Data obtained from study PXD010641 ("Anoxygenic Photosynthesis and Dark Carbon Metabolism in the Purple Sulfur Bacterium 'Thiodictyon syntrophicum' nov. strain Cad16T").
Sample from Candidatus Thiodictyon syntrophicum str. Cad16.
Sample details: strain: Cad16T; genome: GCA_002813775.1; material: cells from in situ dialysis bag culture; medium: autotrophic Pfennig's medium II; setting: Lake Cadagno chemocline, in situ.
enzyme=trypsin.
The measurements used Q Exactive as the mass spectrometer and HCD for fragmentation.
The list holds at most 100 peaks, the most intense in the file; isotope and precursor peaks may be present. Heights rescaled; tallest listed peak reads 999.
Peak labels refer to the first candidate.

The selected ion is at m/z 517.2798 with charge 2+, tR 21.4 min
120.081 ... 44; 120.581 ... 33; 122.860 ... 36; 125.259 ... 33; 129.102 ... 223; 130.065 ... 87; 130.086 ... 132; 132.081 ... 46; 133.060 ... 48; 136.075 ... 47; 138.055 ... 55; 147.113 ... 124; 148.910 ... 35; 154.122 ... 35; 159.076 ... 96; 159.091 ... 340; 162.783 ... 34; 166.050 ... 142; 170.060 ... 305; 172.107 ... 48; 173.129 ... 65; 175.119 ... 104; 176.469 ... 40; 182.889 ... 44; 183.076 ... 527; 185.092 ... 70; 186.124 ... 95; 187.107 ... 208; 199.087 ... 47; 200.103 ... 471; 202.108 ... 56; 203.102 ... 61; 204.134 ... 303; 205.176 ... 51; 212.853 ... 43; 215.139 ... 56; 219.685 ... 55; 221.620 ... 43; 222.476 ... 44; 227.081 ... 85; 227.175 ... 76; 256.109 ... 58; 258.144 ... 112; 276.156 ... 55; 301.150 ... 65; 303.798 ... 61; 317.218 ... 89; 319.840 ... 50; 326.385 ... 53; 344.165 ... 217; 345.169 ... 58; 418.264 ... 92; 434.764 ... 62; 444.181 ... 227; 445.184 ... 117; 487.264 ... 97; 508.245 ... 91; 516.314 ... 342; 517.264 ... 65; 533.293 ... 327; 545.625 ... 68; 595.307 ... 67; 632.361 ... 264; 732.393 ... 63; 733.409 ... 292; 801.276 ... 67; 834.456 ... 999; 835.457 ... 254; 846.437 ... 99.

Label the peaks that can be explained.
m/z 147.113: y1
m/z 204.134: y2
m/z 317.218: y3
m/z 418.264: y4
m/z 533.293: y5
m/z 632.361: y6
m/z 733.409: y7
m/z 834.456: y8
m/z 200.103: b2
m/z 301.150: b3
m/z 129.102: y1-H2O
m/z 130.086: y1-NH3
m/z 186.124: y2-H2O
m/z 187.107: y2-NH3
m/z 258.144: y5-H2O++
m/z 183.076: b2-NH3
m/z 172.107: a2
m/z 185.092: int TT-H2O
m/z 203.102: int TT
m/z 215.139: int TL
m/z 835.457: y8 iso1

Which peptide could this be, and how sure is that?
AQTTVDTLGK
Match confidence: 99%
Other possibilities: nothing close